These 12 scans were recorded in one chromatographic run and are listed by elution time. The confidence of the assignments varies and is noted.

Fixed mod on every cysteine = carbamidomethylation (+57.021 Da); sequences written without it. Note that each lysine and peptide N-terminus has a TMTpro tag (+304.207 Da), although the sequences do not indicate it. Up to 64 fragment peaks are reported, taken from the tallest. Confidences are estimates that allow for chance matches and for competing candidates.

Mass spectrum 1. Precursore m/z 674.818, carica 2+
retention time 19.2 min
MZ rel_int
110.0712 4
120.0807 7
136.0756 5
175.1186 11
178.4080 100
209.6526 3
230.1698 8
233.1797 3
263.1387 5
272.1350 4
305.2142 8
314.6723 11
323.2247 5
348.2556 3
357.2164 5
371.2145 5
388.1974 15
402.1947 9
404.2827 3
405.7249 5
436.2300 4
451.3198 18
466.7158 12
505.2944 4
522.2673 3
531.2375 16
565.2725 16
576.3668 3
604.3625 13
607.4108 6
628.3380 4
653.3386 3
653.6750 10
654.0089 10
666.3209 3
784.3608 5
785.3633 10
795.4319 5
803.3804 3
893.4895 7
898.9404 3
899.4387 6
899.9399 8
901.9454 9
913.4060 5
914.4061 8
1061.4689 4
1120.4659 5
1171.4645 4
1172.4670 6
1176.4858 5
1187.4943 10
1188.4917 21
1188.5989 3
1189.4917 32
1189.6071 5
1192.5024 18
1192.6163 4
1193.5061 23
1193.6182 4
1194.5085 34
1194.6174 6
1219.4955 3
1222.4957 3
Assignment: GCFDEFNR (prob. 50%)
Peak assignments: 565.2725 (y4), 175.1186 (y1), 305.2142 (tag ion), 120.0807 (imm F), 784.3608 (b4), 913.4060 (b5), 436.2300 (y3), 272.1350 (y2-NH3), 522.2673 (b2)

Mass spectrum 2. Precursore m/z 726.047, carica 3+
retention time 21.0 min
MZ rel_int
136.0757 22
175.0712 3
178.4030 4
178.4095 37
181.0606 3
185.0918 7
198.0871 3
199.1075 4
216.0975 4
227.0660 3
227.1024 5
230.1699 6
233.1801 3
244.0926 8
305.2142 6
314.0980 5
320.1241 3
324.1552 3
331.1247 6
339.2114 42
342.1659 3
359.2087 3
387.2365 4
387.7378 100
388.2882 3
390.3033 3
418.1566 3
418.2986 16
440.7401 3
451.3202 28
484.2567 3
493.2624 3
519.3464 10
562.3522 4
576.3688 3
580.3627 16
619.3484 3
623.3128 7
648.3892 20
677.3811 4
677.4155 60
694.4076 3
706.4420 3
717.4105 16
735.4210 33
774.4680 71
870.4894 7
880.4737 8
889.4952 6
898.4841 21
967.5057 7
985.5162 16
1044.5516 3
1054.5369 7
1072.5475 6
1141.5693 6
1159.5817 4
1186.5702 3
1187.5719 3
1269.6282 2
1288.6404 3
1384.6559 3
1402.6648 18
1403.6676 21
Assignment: LTESYSSSQDPPEK (prob. 99%)
Peak assignments: 387.7378 (y4^2), 774.4680 (y4), 677.4155 (y3), 339.2114 (y3^2), 735.4210 (b4), 451.3202 (y1), 136.0757 (imm Y), 1403.6676 (b10 isotope), 898.4841 (b5), 648.3892 (b3), 1402.6648 (b10), 580.3627 (y2), 985.5162 (b6), 717.4105 (b4-H2O), 418.2986 (b1), 519.3464 (b2), 880.4737 (b5-H2O), 244.0926 (internal QD), 967.5057 (b6-H2O), 870.4894 (a5), 1054.5369 (b7-H2O), 889.4952 (y5), 1141.5693 (b8-H2O), 1072.5475 (b7), 305.2142 (tag ion), 331.1247 (internal SQD), 227.1024 (internal PE), 216.0975 (internal SQ), 1159.5817 (b8), 562.3522 (y2-H2O), 199.1075 (internal PE-CO), 324.1552 (internal PPE), 418.1566 (internal SSQD), 390.3033 (a1), 175.0712 (internal SS), 1384.6559 (b10-H2O), 1044.5516 (a7), 198.0871 (internal SQ-H2O), 1269.6282 (b9-H2O)

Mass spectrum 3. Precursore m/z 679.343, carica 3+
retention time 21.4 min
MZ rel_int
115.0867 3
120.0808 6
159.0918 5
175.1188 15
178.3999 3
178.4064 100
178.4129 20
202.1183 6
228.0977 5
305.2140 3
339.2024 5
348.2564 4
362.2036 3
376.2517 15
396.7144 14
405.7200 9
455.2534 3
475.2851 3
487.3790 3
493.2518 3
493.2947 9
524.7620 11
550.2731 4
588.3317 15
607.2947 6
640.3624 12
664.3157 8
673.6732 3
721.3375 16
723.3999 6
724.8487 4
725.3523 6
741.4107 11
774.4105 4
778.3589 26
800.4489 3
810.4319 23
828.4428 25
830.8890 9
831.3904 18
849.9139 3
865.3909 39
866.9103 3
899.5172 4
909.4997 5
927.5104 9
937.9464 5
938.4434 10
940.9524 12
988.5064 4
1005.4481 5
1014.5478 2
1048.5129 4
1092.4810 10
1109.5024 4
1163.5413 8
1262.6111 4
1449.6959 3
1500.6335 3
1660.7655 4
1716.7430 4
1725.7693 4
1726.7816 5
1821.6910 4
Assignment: TSFTSVSRSGGGGGGGFGR as its M+1 isotope (prob. 90%)
Peak assignments: 865.3909 (y11), 778.3589 (y10), 828.4428 (b5), 810.4319 (b5-H2O), 721.3375 (y9), 175.1188 (y1), 640.3624 (b3), 741.4107 (b4), 927.5104 (b6), 493.2947 (b2), 664.3157 (y8), 120.0808 (imm F), 723.3999 (b4-H2O), 607.2947 (y7), 909.4997 (b6-H2O), 550.2731 (y6), 899.5172 (a6), 305.2140 (tag ion), 800.4489 (a5), 493.2518 (y5), 475.2851 (b2-H2O), 1014.5478 (b7)

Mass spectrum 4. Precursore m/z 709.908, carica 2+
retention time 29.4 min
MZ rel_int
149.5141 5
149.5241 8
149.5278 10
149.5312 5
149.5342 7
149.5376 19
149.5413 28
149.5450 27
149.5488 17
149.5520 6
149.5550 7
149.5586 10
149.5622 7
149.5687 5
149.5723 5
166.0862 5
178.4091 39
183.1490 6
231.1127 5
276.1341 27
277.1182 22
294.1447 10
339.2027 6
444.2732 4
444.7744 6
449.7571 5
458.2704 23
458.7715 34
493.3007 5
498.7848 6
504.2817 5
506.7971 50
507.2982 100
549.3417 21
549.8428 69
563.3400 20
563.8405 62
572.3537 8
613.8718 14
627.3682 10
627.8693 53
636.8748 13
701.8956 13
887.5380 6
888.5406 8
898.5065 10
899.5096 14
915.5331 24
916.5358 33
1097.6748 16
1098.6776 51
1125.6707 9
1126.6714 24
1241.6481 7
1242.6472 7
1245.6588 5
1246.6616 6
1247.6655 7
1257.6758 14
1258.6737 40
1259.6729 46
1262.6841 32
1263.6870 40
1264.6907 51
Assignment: TRPAANPIQF (prob. 50%)
Peak assignments: 506.7971 (b7^2), 276.1341 (y2-H2O), 915.5331 (b6), 458.2704 (b6^2), 277.1182 (y2-NH3), 563.3400 (b8^2), 1097.6748 (a8), 294.1447 (y2), 898.5065 (b6-NH3), 627.3682 (b9^2), 1125.6707 (b8), 887.5380 (a6), 166.0862 (y1), 449.7571 (b6-NH3^2), 504.2817 (y4)

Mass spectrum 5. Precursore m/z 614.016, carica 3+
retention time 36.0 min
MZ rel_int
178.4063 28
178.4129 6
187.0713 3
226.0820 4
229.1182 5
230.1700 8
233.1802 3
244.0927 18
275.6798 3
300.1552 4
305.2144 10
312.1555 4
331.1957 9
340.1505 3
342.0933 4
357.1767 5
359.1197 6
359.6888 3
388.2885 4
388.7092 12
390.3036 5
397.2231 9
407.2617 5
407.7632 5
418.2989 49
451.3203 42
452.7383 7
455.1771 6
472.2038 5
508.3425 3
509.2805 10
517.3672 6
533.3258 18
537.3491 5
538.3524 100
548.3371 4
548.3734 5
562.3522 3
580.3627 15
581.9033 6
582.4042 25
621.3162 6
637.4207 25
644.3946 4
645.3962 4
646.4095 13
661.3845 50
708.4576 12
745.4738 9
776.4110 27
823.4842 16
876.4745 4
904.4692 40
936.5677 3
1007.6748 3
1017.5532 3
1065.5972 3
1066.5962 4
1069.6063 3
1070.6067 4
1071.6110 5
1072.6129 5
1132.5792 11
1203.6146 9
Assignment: LN[+0.9840]QDQLDAVSK (prob. 98%)
Peak assignments: 538.3524 (y2), 661.3845 (b3), 418.2989 (b1), 451.3203 (y1), 904.4692 (b5), 776.4110 (b4), 637.4207 (y3), 244.0927 (internal N[+0.9840]Q), 533.3258 (b2), 823.4842 (y5), 708.4576 (y4), 1132.5792 (b7), 305.2144 (tag ion), 1203.6146 (b8), 359.1197 (internal N[+0.9840]QD), 229.1182 (internal LD), 390.3036 (a1), 472.2038 (internal DQLD), 357.1767 (internal DQL), 876.4745 (a5), 300.1552 (internal LDA), 936.5677 (y6), 187.0713 (internal DA), 1017.5532 (b6)

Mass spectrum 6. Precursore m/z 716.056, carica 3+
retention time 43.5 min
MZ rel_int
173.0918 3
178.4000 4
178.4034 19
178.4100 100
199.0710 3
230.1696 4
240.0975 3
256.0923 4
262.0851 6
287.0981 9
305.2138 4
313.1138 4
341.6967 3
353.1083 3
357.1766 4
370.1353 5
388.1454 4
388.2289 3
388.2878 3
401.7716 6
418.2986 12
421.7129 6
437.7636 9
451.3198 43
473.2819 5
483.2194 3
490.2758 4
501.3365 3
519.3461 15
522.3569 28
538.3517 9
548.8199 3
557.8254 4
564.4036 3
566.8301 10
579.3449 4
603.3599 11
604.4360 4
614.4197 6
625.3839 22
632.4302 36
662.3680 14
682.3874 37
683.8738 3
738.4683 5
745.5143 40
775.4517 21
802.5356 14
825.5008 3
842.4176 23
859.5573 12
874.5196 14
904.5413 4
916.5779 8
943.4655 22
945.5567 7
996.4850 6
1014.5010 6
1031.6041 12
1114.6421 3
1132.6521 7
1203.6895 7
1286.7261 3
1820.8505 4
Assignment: ITIIGGGDTATCCAK (prob. 99%)
Peak assignments: 451.3198 (y1), 745.5143 (b4), 682.3874 (y3), 632.4302 (b3), 522.3569 (y2), 842.4176 (y4), 943.4655 (y5), 519.3461 (b2), 802.5356 (b5), 418.2986 (b1), 1031.6041 (b8), 859.5573 (b6), 287.0981 (internal GGGD), 916.5779 (b7), 1132.6521 (b9), 1203.6895 (b10), 1014.5010 (y6), 421.7129 (y4^2), 614.4197 (b3-H2O), 262.0851 (internal TC), 996.4850 (y6-H2O), 305.2138 (tag ion), 604.4360 (a3), 1286.7261 (b11-H2O), 1114.6421 (b9-H2O), 501.3365 (b2-H2O), 173.0918 (internal TA), 341.6967 (y3^2)

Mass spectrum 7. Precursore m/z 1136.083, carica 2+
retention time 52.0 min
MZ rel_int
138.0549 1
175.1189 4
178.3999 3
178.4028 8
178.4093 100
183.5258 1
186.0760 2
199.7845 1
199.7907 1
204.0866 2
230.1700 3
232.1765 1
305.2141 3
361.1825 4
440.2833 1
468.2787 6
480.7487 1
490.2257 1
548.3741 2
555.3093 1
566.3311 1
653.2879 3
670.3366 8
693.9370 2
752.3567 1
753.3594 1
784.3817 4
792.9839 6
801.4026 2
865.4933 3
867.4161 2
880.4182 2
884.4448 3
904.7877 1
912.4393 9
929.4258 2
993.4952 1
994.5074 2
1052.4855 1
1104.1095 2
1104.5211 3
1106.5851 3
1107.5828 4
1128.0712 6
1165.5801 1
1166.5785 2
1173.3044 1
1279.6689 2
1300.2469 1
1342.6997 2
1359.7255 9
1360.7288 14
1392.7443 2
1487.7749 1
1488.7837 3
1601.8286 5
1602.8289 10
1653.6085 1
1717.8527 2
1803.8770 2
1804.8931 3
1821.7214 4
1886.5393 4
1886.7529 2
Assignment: YSDNQPGVLIQVYEGER (prob. 99%)
Peak assignments: 1360.7288 (y12 isotope), 1359.7255 (y12), 912.4393 (b5), 670.3366 (b3), 468.2787 (b1), 1601.8286 (y14), 361.1825 (y3), 1107.5828 (y9 isotope), 784.3817 (b4), 175.1189 (y1), 653.2879 (y5), 1804.8931 (y16 isotope), 1106.5851 (y9), 305.2141 (tag ion), 884.4448 (a5), 880.4182 (y7), 1803.8770 (y16), 1166.5785 (b8 isotope), 1342.6997 (y12-NH3), 490.2257 (y4), 1165.5801 (b8), 1487.7749 (y13), 440.2833 (a1), 752.3567 (y6), 555.3093 (b2), 993.4952 (y8)

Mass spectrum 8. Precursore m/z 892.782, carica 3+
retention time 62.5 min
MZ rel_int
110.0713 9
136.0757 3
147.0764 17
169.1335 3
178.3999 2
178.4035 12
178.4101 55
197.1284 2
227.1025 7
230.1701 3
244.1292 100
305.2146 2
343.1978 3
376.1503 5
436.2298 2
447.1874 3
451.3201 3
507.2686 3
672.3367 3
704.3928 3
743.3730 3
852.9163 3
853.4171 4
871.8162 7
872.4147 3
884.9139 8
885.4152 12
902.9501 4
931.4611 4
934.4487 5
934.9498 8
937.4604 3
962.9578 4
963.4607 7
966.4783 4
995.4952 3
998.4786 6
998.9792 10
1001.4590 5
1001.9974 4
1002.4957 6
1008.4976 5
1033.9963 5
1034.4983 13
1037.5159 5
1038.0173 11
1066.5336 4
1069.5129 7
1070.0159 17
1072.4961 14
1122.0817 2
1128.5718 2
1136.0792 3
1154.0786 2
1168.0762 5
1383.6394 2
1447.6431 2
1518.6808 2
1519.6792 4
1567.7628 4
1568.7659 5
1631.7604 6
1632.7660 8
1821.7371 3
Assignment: M[+15.9949]GYAEEAPYDAIHVGAAAPVVPQ (prob. 99%)
Peak assignments: 244.1292 (y2), 1070.0159 (b18^2 isotope), 147.0764 (y1), 1072.4961 (b7), 885.4152 (b13^2 isotope), 998.9792 (b16^2 isotope), 110.0713 (imm H), 934.9498 (b14^2 isotope), 1632.7660 (b12 isotope), 884.9139 (b13^2), 963.4607 (b15^2 isotope), 1069.5129 (b18^2), 227.1025 (y2-NH3), 1631.7604 (b12), 998.4786 (b16^2), 1033.9963 (b17^2), 1001.4590 (b6), 376.1503 (internal PYD), 934.4487 (b14^2), 1008.4976 (b7-CH4SO), 1568.7659 (b12-CH4SO isotope), 962.9578 (b15^2), 1567.7628 (b12-CH4SO), 1519.6792 (b11 isotope), 447.1874 (internal APYD), 343.1978 (y3), 872.4147 (b5), 672.3367 (b3), 169.1335 (internal PV-CO), 743.3730 (b4), 937.4604 (b6-CH4SO), 136.0757 (imm Y), 1518.6808 (b11), 305.2146 (tag ion), 197.1284 (internal PV), 1447.6431 (b10), 1383.6394 (b10-CH4SO)

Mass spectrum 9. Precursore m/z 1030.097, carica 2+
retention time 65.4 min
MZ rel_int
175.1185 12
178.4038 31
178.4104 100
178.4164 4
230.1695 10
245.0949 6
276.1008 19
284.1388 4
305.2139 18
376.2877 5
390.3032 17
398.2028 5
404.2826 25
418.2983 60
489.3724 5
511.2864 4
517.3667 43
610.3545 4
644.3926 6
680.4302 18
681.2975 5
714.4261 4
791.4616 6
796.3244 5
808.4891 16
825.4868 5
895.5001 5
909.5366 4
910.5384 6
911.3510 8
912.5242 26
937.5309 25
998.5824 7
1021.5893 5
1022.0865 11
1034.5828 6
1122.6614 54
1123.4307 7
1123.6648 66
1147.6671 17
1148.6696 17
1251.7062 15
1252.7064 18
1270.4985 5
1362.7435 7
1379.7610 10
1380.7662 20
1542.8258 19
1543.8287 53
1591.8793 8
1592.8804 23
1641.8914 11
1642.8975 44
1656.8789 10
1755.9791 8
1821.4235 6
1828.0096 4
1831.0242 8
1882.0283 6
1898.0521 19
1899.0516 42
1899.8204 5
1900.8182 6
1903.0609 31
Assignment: LVYQEPIPTAQLVQR (prob. 99%)
Peak assignments: 1123.6648 (y10 isotope), 418.2983 (b1), 1122.6614 (y10), 517.3667 (b2), 912.5242 (y8), 937.5309 (b5), 1542.8258 (y13), 1252.7064 (y11 isotope), 680.4302 (b3), 305.2139 (tag ion), 1148.6696 (b7 isotope), 1147.6671 (b7), 390.3032 (a1), 808.4891 (b4), 1251.7062 (y11), 175.1185 (y1), 1641.8914 (y14), 1379.7610 (y12), 1362.7435 (y12-NH3), 791.4616 (b4-NH3), 1034.5828 (b6), 398.2028 (internal PTAQ), 489.3724 (a2), 895.5001 (y8-NH3), 1021.5893 (precursor-NH3^2), 909.5366 (a5), 610.3545 (internal PTAQLV), 511.2864 (internal PTAQL), 714.4261 (y6)

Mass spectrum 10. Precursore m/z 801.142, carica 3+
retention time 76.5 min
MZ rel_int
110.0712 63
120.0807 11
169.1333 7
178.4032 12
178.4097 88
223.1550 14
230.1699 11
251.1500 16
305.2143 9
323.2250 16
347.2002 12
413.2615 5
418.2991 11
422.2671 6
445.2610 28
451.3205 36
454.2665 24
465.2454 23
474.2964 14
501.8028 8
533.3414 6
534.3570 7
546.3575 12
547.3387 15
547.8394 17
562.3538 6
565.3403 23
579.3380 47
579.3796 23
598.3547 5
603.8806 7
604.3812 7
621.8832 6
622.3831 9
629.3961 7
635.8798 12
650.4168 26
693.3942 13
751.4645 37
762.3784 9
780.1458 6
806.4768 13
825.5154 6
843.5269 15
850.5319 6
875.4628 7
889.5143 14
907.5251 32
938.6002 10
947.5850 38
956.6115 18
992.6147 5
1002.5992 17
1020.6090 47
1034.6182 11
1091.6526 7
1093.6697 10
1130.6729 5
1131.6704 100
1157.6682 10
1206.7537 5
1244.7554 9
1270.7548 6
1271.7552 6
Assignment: LQM[+15.9949]ITIHLPSPVTAQK (prob. 99%)
Peak assignments: 1131.6704 (y8), 110.0712 (imm H), 1020.6090 (b6), 579.3380 (b7^2), 947.5850 (y6), 751.4645 (y4), 451.3205 (y1), 907.5251 (b5), 650.4168 (y3), 579.3796 (y2), 956.6115 (b6-CH4SO), 1002.5992 (b6-H2O), 251.1500 (internal IH), 843.5269 (b5-CH4SO), 889.5143 (b5-H2O), 223.1550 (internal IH-CO), 474.2964 (y6^2), 806.4768 (b4), 693.3942 (b3), 546.3575 (b2), 635.8798 (b8^2), 1034.6182 (y7), 418.2991 (b1), 1157.6682 (b7), 1093.6697 (b7-CH4SO), 1244.7554 (y9), 305.2143 (tag ion), 629.3961 (b3-CH4SO), 850.5319 (y5), 1271.7552 (b8 isotope), 562.3538 (y2-NH3), 1270.7548 (b8), 1206.7537 (b8-CH4SO), 992.6147 (a6)

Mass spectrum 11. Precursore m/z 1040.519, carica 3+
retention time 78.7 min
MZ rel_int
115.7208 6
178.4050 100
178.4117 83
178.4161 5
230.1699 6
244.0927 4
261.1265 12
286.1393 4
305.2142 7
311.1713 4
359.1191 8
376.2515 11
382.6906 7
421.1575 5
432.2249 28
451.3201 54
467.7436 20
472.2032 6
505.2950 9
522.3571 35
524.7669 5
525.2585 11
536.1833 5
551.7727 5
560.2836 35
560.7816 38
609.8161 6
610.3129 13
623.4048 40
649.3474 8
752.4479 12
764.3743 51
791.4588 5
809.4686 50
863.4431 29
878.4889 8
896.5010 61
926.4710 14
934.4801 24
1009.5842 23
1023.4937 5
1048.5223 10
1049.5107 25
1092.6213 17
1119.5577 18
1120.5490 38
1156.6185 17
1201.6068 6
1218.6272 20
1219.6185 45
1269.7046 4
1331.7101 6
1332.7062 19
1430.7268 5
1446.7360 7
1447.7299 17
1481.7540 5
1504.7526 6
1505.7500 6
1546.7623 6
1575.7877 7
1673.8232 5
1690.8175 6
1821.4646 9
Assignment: AEGSDVAN[+0.9840]AVLDGADCIM[+15.9949]LSGETAK (prob. 95%)
Peak assignments: 896.5010 (y6), 451.3201 (y1), 764.3743 (b5), 809.4686 (y5), 1219.6185 (b10), 623.4048 (y3), 1120.5490 (b9), 522.3571 (y2), 863.4431 (b6), 1049.5107 (b8), 934.4801 (b7), 1009.5842 (y7), 1332.7062 (b11), 1447.7299 (b12), 1092.6213 (y8-CH4SO), 1156.6185 (y8), 752.4479 (y4), 261.1265 (internal IM[+15.9949]), 376.2515 (b1), 505.2950 (b2), 649.3474 (b4), 878.4889 (y6-H2O), 359.1191 (internal DGAD), 305.2142 (tag ion), 1575.7877 (b14), 1505.7500 (b13 isotope), 1504.7526 (b13), 1201.6068 (b10-H2O), 1690.8175 (b15), 421.1575 (internal CIM[+15.9949]), 536.1833 (internal DCIM[+15.9949]), 791.4588 (y5-H2O), 286.1393 (internal DVA), 1269.7046 (y9), 244.0927 (internal DGA)

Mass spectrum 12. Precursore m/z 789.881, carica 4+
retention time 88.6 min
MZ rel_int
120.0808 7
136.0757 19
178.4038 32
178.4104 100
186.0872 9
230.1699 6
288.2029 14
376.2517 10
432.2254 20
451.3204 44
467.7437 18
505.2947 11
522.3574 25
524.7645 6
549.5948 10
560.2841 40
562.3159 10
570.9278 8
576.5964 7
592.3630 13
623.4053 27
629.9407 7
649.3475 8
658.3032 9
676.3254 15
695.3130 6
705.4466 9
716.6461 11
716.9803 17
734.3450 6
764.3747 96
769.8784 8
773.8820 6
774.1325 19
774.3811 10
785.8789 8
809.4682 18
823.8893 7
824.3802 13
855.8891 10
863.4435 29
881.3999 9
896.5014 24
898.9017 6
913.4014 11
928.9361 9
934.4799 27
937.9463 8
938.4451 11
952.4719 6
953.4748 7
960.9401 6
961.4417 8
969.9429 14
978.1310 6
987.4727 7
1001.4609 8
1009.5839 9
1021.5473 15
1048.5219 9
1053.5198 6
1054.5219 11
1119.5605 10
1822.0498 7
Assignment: AEGSDVANAVLDGADCIM[+15.9949]LSGETAK + a calcium ion in place of two protons (+37.947 Da) (site open) (prob. 90%)
Peak assignments: 764.3747 (b5), 451.3204 (y1), 863.4435 (b6), 934.4799 (b7), 623.4053 (y3), 522.3574 (y2), 896.5014 (y6), 774.1325 (precursor-CH4SO^4 isotope), 809.4682 (y5), 969.9429 (y15^2), 505.2947 (b2), 913.4014 (y14^2), 938.4451 (y15-CH4SO^2 isotope), 1119.5605 (b9), 562.3159 (b3), 855.8891 (y13^2), 376.2517 (b1), 774.3811 (precursor-CH4SO^4 2nd isotope), 186.0872 (internal AN), 881.3999 (y14-CH4SO^2), 1048.5219 (b8), 1009.5839 (y7), 961.4417 (y15-H2O^2 isotope), 649.3475 (b4), 937.9463 (y15-CH4SO^2), 823.8893 (y13-CH4SO^2), 773.8820 (precursor-CH4SO^4), 960.9401 (y15-H2O^2)

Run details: The sample is from Homo sapiens. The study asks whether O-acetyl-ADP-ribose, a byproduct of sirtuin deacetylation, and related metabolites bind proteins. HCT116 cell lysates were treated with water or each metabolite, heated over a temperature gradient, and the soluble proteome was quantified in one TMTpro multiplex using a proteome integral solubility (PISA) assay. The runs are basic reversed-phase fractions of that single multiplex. Sample details: strain: HCT116; material: cell lysate; extract: soluble fraction after 48-58 °C heat gradient; multiplexed treatments: water control, O-acetyl-ADP-ribose, ADP-ribose, nicotinamide, NAD, AMP (1 mM each). The proteins had been digested by trypsin. Instrument: Orbitrap Fusion Lumos (fragmentation by HCD).